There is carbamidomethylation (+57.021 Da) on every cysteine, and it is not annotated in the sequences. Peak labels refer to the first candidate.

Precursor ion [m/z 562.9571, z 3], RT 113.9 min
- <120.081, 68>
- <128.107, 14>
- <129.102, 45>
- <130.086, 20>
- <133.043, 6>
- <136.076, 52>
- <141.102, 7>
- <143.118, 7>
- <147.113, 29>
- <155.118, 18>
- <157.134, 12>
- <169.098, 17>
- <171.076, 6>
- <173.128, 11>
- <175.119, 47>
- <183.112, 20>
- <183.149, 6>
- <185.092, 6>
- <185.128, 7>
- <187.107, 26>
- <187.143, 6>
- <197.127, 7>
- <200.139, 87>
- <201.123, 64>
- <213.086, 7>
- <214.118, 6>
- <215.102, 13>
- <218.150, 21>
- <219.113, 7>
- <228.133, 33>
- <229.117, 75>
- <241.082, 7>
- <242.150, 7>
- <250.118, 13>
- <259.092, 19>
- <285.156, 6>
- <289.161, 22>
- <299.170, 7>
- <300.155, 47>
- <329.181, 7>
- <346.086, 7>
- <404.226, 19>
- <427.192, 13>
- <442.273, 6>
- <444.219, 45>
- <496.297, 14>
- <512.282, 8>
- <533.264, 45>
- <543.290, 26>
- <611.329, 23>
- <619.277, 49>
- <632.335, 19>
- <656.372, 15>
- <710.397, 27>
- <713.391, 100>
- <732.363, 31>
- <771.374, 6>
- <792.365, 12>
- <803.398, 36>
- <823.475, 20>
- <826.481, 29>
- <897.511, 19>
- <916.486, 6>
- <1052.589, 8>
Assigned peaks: 175.119 [y1 +R]; 289.161 [y2 +N]; 619.277 [y5 +SQD]; 732.363 [y6 +I]; 803.398 [y7 +A]; 916.486 [y8 +I]; 228.133 [b2 +NI]; 285.156 [b3 +G]; 512.282 [b6 +AGV]; 771.374 [b8 +MQ]; 200.139 [a2]; 242.150 [internal IGA]; 299.170 [internal IGAG]; 329.181 [internal ISQ]
First choice: NIGAGVMQIAISQDNR
Chance of being right: 99%
Formula: C69H119N23O24S
Precursor mass error: -1.4 ppm
Bonds covered: 9 of 15
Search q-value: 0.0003
From protein: DmX-like protein 2 (Dmxl2, Q8BPN8)
Location: 2988-3003
Taxon: Mus musculus
Measured neutral mass: 1685.849 Da
Residues whose order the peaks leave open: N1-I2, A4-V6, M7-Q8, S12-D14

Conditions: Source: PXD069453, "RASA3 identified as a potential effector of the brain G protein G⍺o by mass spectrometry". The sample material stems from Mus musculus. Cleaved with trypsin. Run on Q Exactive Plus.